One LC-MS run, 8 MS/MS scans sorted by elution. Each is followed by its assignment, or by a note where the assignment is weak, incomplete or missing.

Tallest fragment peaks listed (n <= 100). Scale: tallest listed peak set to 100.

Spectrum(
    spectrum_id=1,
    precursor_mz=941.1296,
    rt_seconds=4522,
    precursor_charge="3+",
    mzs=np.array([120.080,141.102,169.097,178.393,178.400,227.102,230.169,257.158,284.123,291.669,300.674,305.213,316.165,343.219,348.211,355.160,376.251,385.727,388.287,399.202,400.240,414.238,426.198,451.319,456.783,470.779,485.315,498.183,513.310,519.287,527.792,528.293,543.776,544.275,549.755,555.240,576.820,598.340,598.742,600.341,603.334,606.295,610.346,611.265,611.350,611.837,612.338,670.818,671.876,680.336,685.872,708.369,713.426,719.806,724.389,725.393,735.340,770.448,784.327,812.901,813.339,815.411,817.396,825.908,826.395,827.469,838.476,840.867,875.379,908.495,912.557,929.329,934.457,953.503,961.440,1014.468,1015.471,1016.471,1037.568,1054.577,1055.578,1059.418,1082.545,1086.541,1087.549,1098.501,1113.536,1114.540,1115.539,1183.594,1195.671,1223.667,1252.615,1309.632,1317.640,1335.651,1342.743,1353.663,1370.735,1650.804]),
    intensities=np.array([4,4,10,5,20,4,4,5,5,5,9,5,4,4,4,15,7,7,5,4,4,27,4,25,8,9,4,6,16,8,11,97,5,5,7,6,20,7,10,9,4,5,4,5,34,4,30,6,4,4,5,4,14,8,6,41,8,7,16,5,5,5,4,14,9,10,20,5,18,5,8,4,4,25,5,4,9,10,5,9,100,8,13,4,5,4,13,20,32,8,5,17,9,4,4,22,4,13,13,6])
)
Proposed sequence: (tmtpro)-AHSLGGLDPAFTS(ph)TEDLNC(cam)K(tmtpro)
Certainty: 0.90
Order not fixed by the main ion series: T12-S13
Ions assigned:
y1 +K(tmtpro): 451.32
y2 +C(cam): 611.35
y3 +N: 725.39
y4 +L: 838.48
y5 +D: 953.50
y6 +E: 1082.55
y7 +T: 1183.59
b1 +(tmtpro)-A: 376.25
b2 +H: 513.31
b2++: 257.16
b3 +S: 600.34
b3++: 300.67
b4 +L: 713.43
b5 +G: 770.45
b5++: 385.73
b6 +G: 827.47
b6++: 414.24
b7++ +L: 470.78
b8 +D: 1055.58
b8++: 528.29
b9++ +P: 576.82
b10 +A: 1223.67
b10++: 612.34
b11 +F: 1370.74
b11++: 685.87
y3-NH3: 708.37
y8-H3PO4: 1252.62
y9-H3PO4: 1353.66
b3-H2O++: 291.67
b4-H2O++: 348.21
b8-H2O: 1037.57
b8-H2O++: 519.29
b10-H2O++: 603.33
a2: 485.32
a10: 1195.67
a11: 1342.74
int PA-CO: 141.10
int PA: 169.10
int DPA: 284.12
int PAF: 316.17
Imm-F: 120.08
cleaved tag: 305.21

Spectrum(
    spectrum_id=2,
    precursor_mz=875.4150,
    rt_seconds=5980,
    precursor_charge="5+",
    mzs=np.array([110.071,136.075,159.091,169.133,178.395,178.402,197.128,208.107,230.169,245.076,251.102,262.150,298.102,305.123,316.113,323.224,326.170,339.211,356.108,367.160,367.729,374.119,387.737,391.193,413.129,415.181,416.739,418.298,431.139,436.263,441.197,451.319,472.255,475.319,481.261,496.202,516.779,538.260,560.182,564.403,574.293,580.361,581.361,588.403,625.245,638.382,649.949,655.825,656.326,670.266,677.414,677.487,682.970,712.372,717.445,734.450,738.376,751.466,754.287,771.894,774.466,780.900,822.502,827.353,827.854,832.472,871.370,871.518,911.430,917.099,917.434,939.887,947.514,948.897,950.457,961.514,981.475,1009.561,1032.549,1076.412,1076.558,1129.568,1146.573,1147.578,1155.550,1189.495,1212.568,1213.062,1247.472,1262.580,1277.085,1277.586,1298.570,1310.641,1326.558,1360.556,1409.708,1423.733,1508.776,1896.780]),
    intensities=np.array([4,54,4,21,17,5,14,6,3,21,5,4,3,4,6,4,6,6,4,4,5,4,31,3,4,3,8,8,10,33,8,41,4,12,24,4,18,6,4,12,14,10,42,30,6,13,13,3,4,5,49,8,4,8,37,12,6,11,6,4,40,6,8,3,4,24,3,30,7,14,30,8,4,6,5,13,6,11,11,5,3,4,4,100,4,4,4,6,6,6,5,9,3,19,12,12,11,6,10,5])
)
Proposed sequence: (tmtpro)-GLLEDEADYVVPVEDNDENYIHPTESSS(ph)PPPEK(tmtpro)
Certainty: 0.65
Alternative assignments: (tmtpro)-GLLEDEADYVVPVEDNDENYIHPTES(ph)SSPPPEK(tmtpro) (0.15); (tmtpro)-GLLEDEADYVVPVEDNDENYIHPTESS(ph)SPPPEK(tmtpro) (0.10)
The site of the modification is ambiguous.
Ions assigned (best match):
y1 +K(tmtpro): 451.32
y2 +E: 580.36
y3 +P: 677.41
y3++: 339.21
y4 +P: 774.47
y4++: 387.74
y5 +P: 871.52
y5++: 436.26
b2 +(tmtpro)-GL: 475.32
b3 +L: 588.40
b4 +E: 717.45
b5 +D: 832.47
b6 +E: 961.51
b7 +A: 1032.55
b8 +D: 1147.58
b9 +Y: 1310.64
b10 +V: 1409.71
b11 +V: 1508.78
y20-NH3++: 1326.56
b8-H2O: 1129.57
int VP-CO: 169.13
int VP: 197.13
int ED: 245.08
int DEA-H2O: 298.10
int DEA: 316.11
int PVE: 326.17
int EDE-H2O: 356.11
int EDE: 374.12
int PTES: 415.18
int DEAD: 431.14
int PVED: 441.20
int PVEDND: 670.27
Imm-H: 110.07
Imm-Y: 136.08

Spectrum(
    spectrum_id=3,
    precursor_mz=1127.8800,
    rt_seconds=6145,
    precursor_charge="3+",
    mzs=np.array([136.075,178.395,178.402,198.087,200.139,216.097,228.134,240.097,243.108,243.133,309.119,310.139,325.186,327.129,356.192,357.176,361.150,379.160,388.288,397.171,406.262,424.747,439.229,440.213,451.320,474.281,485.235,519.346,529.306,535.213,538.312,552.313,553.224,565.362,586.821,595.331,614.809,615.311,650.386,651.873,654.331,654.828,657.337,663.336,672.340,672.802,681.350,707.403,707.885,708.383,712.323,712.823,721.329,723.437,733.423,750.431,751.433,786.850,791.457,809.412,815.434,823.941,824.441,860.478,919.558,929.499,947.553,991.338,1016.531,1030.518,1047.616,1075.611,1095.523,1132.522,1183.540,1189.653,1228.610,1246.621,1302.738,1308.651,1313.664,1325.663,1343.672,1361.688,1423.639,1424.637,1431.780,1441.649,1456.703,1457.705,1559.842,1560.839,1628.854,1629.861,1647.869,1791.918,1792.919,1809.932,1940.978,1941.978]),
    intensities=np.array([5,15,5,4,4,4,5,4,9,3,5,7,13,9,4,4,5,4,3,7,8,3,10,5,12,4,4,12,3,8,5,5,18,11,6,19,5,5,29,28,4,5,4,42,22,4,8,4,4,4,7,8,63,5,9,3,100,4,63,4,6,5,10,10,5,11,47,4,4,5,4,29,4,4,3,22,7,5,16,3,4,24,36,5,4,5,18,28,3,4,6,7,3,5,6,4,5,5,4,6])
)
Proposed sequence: (tmtpro)-TLMTPVQNLEQSYMPPDSSS(ph)PENK(tmtpro)
Certainty: 0.95
Order not fixed by the main ion series: P5-V6, S12-Y13, P16-D17, S18-S20, P21-E22
Ions assigned:
y1 +K(tmtpro): 451.32
y2 +N: 565.36
y4 +PE: 791.46
y7 +SSS(ph): 1132.52
y9++ +PD: 672.80
y10 +P: 1441.65
y10++: 721.33
y11++ +M: 786.85
b1 +(tmtpro)-T: 406.26
b2 +L: 519.35
b3 +M: 650.39
b4 +T: 751.43
b6 +PV: 947.55
b7 +Q: 1075.61
b8 +N: 1189.65
b9 +L: 1302.74
b10 +E: 1431.78
b11 +Q: 1559.84
b13 +SY: 1809.93
b14 +M: 1940.98
y5-H3PO4: 860.48
y9-H3PO4: 1246.62
y10-H3PO4: 1343.67
y10-H2O: 1423.64
y10-NH3: 1424.64
y10-H3PO4++: 672.34
y10-H2O++: 712.32
b4-H2O: 733.42
b12-H2O: 1628.85
b13-H2O: 1791.92
b13-NH3: 1792.92
a4: 723.44
a6: 919.56
a7: 1047.62
int QS-H2O: 198.09
int VQ-CO: 200.14
int QS: 216.10
int VQ: 228.13
int QN: 243.11
int LE: 243.13
int PPD: 310.14
int PVQ: 325.19
int QNL: 356.19
int NLE: 357.18
int QSY-H2O: 361.15
int QSY: 379.16
int PPDS: 397.17
int PVQN: 439.23
int QNLE: 485.24
int PVQNL: 552.31
Imm-Y: 136.08
y10-H2O++ isotope: 712.82
b11 isotope: 1560.84
b12-H2O isotope: 1629.86
b14 isotope: 1941.98

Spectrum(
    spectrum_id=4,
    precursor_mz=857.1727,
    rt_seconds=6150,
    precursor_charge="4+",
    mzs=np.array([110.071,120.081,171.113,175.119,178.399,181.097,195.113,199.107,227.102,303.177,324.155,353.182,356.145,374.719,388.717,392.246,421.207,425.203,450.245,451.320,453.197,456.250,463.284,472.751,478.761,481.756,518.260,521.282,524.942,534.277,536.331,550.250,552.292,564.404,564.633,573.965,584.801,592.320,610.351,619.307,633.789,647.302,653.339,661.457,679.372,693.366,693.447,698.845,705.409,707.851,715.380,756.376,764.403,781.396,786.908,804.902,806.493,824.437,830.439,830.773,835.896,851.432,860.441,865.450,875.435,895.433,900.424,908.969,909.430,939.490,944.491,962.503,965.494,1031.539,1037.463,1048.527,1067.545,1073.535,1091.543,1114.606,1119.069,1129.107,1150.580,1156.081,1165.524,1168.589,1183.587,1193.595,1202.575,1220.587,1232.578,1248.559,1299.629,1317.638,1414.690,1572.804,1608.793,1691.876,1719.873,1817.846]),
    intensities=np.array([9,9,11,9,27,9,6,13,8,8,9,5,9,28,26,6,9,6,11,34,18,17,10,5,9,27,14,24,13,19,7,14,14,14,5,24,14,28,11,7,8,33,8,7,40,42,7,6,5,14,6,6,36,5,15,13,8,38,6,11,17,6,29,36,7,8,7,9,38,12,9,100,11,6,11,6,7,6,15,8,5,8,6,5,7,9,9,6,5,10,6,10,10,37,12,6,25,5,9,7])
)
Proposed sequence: (tmtpro)-SAFS(ph)PYQTPVAHFPPPPEEPTATAAFGAR
Certainty: 0.99
Order not fixed by the main ion series: S4-Y6, T8-H12, G27-A28
Ions assigned:
y1 +R: 175.12
y3 +GA: 303.18
y4 +F: 450.25
y5 +A: 521.28
y6 +A: 592.32
y7 +T: 693.37
y8 +A: 764.40
y9 +T: 865.45
y10 +P: 962.50
y10++: 481.76
y11 +E: 1091.54
y12 +E: 1220.59
y13 +P: 1317.64
y14 +P: 1414.69
y14++: 707.85
y15++ +P: 756.38
y16 +P: 1608.79
y16++: 804.90
b1 +(tmtpro)-S: 392.25
b2 +A: 463.28
b3 +F: 610.35
b6 +S(ph)PY: 1037.46
b7 +Q: 1165.52
b12++: 835.90
b13 +F: 1817.85
b13++: 909.43
b19++: 1232.58
y10-H2O: 944.49
y10-H2O++: 472.75
y11-H2O: 1073.54
y12-H2O: 1202.58
y13-H2O: 1299.63
y14-H2O++: 698.85
b4-H3PO4: 679.37
b6-H3PO4: 939.49
b7-H3PO4: 1067.55
b8-H3PO4: 1168.59
b8-H2O: 1248.56
b12-H3PO4: 1572.80
b12-H3PO4++: 786.91
b13-H3PO4: 1719.87
b13-H3PO4++: 860.44
b13-H2O++: 900.42
b14-H3PO4++: 908.97
b18-H3PO4++: 1119.07
b19-H3PO4++: 1183.59
int VA: 171.11
int TP-H2O: 181.10
int PP: 195.11
int TP: 199.11
int PE: 227.10
int PPE: 324.16
int PEE: 356.15
int PPPE: 421.21
int PPEE: 453.20
int PPPPE: 518.26
int PPPEE: 550.25
int PVAHF: 552.29
int PPPPEE: 647.30
Imm-H: 110.07
Imm-F: 120.08

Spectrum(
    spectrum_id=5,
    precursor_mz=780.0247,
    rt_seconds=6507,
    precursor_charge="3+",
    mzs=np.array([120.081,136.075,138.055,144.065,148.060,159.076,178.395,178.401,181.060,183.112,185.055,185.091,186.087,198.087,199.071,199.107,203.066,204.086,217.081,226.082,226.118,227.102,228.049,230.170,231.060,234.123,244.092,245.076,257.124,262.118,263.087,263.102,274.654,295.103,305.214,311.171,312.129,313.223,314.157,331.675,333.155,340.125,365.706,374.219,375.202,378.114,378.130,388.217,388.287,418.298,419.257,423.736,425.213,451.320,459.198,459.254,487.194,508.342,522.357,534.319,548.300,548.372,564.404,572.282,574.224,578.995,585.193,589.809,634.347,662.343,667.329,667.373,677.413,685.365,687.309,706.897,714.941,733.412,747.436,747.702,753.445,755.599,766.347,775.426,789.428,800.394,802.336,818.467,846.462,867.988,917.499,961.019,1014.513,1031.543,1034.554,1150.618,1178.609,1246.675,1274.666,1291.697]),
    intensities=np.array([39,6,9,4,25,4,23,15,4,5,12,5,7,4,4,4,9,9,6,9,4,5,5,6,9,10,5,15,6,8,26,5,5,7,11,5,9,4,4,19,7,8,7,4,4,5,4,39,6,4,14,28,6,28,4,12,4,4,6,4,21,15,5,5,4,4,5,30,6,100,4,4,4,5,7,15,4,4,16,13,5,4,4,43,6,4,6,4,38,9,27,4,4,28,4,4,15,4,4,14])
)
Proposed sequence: (tmtpro)-NENLAANFLLS(ph)QNFDDE
Certainty: 0.99
Order not fixed by the main ion series: L10-F14
Ions assigned:
y1 +E: 148.06
y2 +D: 263.09
y3 +D: 378.11
b1 +(tmtpro)-N: 419.26
b2 +E: 548.30
b3 +N: 662.34
b4 +L: 775.43
b5 +A: 846.46
b6 +A: 917.50
b7 +N: 1031.54
b8 +F: 1178.61
b9 +L: 1291.70
y2-H2O: 245.08
b7-NH3: 1014.51
b9-NH3: 1274.67
a3: 634.35
a4: 747.44
a5: 818.47
a8: 1150.62
int AAN: 257.12
int ANF: 333.16
int NFL: 375.20
int FDD: 378.13
Imm-F: 120.08
cleaved tag: 305.21

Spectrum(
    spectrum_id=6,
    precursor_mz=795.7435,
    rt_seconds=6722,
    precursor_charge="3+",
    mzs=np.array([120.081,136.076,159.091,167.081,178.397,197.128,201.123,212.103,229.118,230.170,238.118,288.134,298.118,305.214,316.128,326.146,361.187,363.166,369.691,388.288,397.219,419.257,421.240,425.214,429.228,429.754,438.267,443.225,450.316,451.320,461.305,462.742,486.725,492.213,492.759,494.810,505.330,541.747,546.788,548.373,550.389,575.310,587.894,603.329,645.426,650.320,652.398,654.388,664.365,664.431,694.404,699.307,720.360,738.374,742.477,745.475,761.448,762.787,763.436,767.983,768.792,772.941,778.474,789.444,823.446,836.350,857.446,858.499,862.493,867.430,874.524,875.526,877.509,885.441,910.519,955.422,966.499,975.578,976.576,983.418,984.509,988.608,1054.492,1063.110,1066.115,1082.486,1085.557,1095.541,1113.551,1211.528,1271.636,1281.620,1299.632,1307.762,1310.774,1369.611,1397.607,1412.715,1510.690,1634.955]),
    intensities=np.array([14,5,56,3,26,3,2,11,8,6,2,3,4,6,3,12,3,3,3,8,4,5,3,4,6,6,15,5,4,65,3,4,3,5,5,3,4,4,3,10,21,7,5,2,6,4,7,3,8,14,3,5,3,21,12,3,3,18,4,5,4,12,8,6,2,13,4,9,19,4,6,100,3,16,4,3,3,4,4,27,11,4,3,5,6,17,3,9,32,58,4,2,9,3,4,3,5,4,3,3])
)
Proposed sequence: (tmtpro)-NSS(ph)YFVEWIPNNVK(tmtpro)
Certainty: 0.55
Alternative assignments: (tmtpro)-NS(ph)SYFVEWIPNNVK(tmtpro) (0.45)
The site of the modification is ambiguous.
Ions assigned (best match):
y1 +K(tmtpro): 451.32
y2 +V: 550.39
y3 +N: 664.43
y4 +N: 778.47
y5 +P: 875.53
y5++: 438.27
y6 +I: 988.61
y6++: 494.81
b1 +(tmtpro)-N: 419.26
b4 +SS(ph)Y: 836.35
b5 +F: 983.42
b6 +V: 1082.49
b7 +E: 1211.53
b8 +W: 1397.61
b9 +I: 1510.69
y4-NH3: 761.45
y5-NH3: 858.50
y5-NH3++: 429.75
b3-H3PO4: 575.31
b4-H3PO4: 738.37
b5-H3PO4: 885.44
b6-H3PO4: 984.51
b7-H3PO4: 1113.55
b8-H3PO4: 1299.63
b9-H3PO4: 1412.72
a5: 955.42
a6: 1054.49
a8: 1369.61
int VE-CO: 201.12
int PN: 212.10
int VE: 229.12
int EW-CO: 288.13
int EW-H2O: 298.12
int EW: 316.13
int PNN: 326.15
int PNNV: 425.21
Imm-F: 120.08
Imm-Y: 136.08
Imm-W: 159.09
cleaved tag: 305.21

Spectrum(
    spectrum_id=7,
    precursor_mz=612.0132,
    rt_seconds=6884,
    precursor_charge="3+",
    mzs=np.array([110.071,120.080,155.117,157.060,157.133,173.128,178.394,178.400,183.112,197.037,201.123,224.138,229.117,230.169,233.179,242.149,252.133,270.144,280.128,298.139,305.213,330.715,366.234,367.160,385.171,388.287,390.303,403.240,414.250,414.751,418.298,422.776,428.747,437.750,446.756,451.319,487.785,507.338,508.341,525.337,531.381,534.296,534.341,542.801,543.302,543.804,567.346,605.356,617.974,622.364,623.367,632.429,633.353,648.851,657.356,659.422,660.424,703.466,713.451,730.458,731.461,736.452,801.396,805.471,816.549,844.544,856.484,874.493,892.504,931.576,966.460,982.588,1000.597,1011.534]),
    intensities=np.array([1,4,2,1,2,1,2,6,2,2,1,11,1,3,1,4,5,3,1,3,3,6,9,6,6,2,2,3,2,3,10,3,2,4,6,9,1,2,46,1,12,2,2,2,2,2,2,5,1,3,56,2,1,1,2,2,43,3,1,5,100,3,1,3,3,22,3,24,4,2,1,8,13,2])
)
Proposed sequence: (tmtpro)-LLEAISS(ph)LDGK(tmtpro)
Certainty: 0.98
Order not fixed by the main ion series: none
Ions assigned:
y1 +K(tmtpro): 451.32
y2 +G: 508.34
y3 +D: 623.37
y4 +L: 736.45
b1 +(tmtpro)-L: 418.30
b2 +L: 531.38
b3 +E: 660.42
b4 +A: 731.46
b5 +I: 844.54
b6 +S: 931.58
y3-H2O: 605.36
y5-H3PO4: 805.47
y5-H3PO4++: 403.24
y6-H3PO4: 892.50
y6-H3PO4++: 446.76
b4-H2O: 713.45
b7-H3PO4: 1000.60
a1: 390.30
a3: 632.43
a4: 703.47
a5: 816.55
int IS-CO: 173.13
int IS-H2O: 183.11
int IS: 201.12
int LD: 229.12
cleaved tag: 305.21

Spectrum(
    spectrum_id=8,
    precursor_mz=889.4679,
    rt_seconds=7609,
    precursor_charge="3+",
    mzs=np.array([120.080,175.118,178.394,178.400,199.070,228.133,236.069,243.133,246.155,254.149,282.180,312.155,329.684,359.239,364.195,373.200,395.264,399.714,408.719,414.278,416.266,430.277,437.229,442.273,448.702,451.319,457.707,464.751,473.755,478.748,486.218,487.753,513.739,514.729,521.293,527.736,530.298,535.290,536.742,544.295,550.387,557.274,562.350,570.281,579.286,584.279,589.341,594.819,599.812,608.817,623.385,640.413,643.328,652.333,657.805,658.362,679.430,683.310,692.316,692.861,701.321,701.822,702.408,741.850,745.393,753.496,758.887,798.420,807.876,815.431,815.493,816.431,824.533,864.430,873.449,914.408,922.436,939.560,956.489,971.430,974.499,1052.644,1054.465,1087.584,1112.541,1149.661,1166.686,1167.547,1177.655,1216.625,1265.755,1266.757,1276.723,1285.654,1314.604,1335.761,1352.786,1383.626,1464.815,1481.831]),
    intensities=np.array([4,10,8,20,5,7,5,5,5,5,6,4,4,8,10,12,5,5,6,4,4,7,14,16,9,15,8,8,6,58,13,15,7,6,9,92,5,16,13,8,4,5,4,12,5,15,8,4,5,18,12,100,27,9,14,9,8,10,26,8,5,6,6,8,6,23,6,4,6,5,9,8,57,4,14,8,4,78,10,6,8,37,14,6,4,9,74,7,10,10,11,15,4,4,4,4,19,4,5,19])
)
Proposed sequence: (tmtpro)-HFS(ph)SAGTIESVNLDAIPLAIAR
Certainty: 0.95
Order not fixed by the main ion series: S3-A5, P17-L18
Ions assigned:
y1 +R: 175.12
y2 +A: 246.16
y3 +I: 359.24
y4 +A: 430.28
y6 +PL: 640.41
y7 +I: 753.50
y8 +A: 824.53
y9 +D: 939.56
y10 +L: 1052.64
y11 +N: 1166.69
y12 +V: 1265.76
y13 +S: 1352.79
y14 +E: 1481.83
b1 +(tmtpro)-H: 442.27
b2 +F: 589.34
b5 +S(ph)SA: 914.41
b5++: 457.71
b6 +G: 971.43
b6++: 486.22
b7++ +T: 536.74
b9 +IE: 1314.60
b9++: 657.81
b10++ +S: 701.32
b12++ +VN: 807.88
y6-NH3: 623.39
y11-NH3: 1149.66
y13-NH3: 1335.76
y14-NH3: 1464.82
b3-H3PO4: 658.36
b3-H3PO4++: 329.68
b4-H3PO4: 745.39
b4-H3PO4++: 373.20
b5-H3PO4: 816.43
b5-H3PO4++: 408.72
b5-H2O++: 448.70
b6-H3PO4: 873.45
b6-H3PO4++: 437.23
b7-H3PO4: 974.50
b7-H2O: 1054.47
b7-H3PO4++: 487.75
b7-H2O++: 527.74
b8-H3PO4: 1087.58
b8-H2O: 1167.55
b8-H3PO4++: 544.30
b8-H2O++: 584.28
b9-H3PO4: 1216.63
b9-H3PO4++: 608.82
b10-H2O: 1383.63
b10-H3PO4++: 652.33
b10-H2O++: 692.32
b11-H2O++: 741.85
b12-H3PO4++: 758.89
b13-H3PO4++: 815.43
a1: 414.28
int NL: 228.13
int IE: 243.13
int AIP: 282.18
int AIPL: 395.26
Imm-F: 120.08
b10++ isotope: 701.82
y12 isotope: 1266.76

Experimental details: Sample origin: Homo sapiens. Sample conditions: extract: phosphopeptide enrichment (Fe-NTA). The peptides result from digestion with trypsin. Instrument: Orbitrap Fusion Lumos; fragmentation: HCD.